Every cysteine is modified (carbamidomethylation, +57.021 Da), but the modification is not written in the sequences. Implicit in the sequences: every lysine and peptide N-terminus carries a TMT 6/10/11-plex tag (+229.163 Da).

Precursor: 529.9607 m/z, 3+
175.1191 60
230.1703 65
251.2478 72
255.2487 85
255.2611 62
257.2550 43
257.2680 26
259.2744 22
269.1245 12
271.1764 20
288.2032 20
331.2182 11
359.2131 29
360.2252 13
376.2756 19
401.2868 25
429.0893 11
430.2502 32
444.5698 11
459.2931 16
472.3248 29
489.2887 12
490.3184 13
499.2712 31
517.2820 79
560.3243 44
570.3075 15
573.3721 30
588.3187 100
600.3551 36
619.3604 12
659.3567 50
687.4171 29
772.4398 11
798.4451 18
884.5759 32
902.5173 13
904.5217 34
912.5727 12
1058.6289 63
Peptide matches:
#1 EASAANQNTALIR: very strong, 99%
Mods: only the fixed ones
Molecular formula: C63[13C]4H115N20[15N]O23
Calculated monoisotopic mass: 1586.8579 Da
Matched intensity: 53%
Order not shown by the fragments: N6-Q7
Peak assignments: b4 at 588.3187, b3 at 517.2820, intact tag at 230.1703, y1 at 175.1191, b5 at 659.3567, a4 at 560.3243, b2 at 430.2502, b3-H2O at 499.2712, y5 at 573.3721, b1 at 359.2131, y6 at 687.4171, y4 at 472.3248, y3 at 401.2868, y2-NH3 at 271.1764, y2 at 288.2032, y7-NH3 at 798.4451, b4-H2O at 570.3075, a3 at 489.2887, a1 at 331.2182

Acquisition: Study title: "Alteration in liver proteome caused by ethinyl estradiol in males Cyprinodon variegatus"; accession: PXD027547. Taxon: Cyprinodon variegatus. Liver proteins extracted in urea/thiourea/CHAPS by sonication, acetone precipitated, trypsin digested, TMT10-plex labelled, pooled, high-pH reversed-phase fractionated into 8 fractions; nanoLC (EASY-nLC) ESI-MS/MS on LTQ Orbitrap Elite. Sample conditions: run type: fraction series; material: liver; sex: male; TMT mix: 5 ethinyl estradiol 100 ng/L pools and 5 solvent control (DMSO) pools; time: 7 days exposure. The digestion used trypsin. Instrument for these spectra: LTQ Orbitrap Elite.